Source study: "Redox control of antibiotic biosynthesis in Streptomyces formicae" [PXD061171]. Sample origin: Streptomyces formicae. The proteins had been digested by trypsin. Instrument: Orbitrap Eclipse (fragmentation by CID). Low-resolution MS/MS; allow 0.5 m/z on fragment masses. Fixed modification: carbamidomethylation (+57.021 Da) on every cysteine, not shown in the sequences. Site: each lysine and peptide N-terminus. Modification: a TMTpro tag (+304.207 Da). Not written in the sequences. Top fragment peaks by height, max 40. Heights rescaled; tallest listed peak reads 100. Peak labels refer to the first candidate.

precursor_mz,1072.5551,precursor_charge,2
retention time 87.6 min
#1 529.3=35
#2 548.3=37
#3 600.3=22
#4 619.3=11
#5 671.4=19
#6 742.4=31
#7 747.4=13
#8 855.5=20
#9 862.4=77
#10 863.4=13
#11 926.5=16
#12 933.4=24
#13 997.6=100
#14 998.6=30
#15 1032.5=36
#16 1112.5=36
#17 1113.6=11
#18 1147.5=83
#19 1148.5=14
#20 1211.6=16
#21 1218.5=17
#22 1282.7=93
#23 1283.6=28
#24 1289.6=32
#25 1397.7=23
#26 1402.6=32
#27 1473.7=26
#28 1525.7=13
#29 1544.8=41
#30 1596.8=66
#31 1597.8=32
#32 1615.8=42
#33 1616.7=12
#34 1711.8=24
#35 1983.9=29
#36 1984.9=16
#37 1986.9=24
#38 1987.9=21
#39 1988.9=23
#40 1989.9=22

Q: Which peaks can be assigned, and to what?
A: 529.3 y4 | 548.3 b2 | 600.3 y5 | 619.3 b3 | 671.4 y6 | 742.4 y7 | 747.4 b4 | 855.5 y8 | 862.4 b5 | 863.4 b5 M+1 | 926.5 y9 | 933.4 b6 | 997.6 y10 | 998.6 y10 M+1 | 1032.5 b7 | 1112.5 y11 | 1113.6 y11 M+1 | 1147.5 b8 | 1148.5 b8 M+1 | 1211.6 y12 | 1218.5 b9 | 1282.7 y13 | 1283.6 y13 M+1 | 1289.6 b10 | 1397.7 y14 | 1402.6 b11 | 1473.7 b12 | 1525.7 y15 | 1544.8 b13 | 1596.8 y16 | 1597.8 y16 M+1 | 1615.8 b14 | 1616.7 b14 M+1 | 1711.8 y17

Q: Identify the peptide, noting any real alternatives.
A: QDAQDAVDAALAAAPAWR - 99%